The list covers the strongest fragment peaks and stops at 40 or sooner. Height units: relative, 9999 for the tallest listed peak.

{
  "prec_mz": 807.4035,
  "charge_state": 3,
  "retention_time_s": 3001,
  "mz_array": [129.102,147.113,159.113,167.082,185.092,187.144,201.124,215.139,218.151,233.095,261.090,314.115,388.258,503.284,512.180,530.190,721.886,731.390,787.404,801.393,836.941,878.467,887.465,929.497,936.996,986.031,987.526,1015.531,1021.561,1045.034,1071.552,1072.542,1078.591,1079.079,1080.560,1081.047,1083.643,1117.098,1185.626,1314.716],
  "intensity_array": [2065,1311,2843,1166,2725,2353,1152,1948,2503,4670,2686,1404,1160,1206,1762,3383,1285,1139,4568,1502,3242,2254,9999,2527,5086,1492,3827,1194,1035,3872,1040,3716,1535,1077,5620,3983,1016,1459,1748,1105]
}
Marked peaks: y(1) +K at 147.113 | y(2) +A at 218.151 | y(3)^2 +V at 159.113 | y(4) +A at 388.258 | y(5) +D at 503.284 | y(7) +LD at 731.390 | y(8) +F at 878.467 | y(9) +H at 1015.531 | y(10) +G at 1072.542 | y(11) +I at 1185.626 | y(13)^2 +EK at 721.886 | y(14)^2 +M at 787.404 | y(15)^2 +V at 836.941 | y(16)^2 +T at 887.465 | y(17)^2 +V at 936.996 | y(18)^2 +T at 987.526 | y(19)^2 +D at 1045.034 | y(20)^2 +A at 1080.560 | b(2) +EM at 261.090 | y(1)-H2O at 129.102 | y(2)-NH3 at 201.124 | y(20)-H2O^2 at 1071.552 | b(3)-H2O at 314.115 | b(5)-H2O at 530.190 | a(2) at 233.095 | prec-H2O^3 at 801.393
Best candidate: EMADTVTVMEKIGHFLDDAVAK, almost certain
Formula: C105H170N26O35S2
Bonds covered: 18 of 21
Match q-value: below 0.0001
Protein's organism: Cellulophaga lytica
Neutral mass: 2419.189 Da

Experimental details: The study covers Cellulophaga lytica and Pseudosulfitobacter pseudonitzschiae. Conditions of this sample: material: cells from agar colonies; medium: RMAR agar (1.2% agar). Cleaved with trypsin. Fragmentation by HCD; spectra measured on Orbitrap Exploris 480.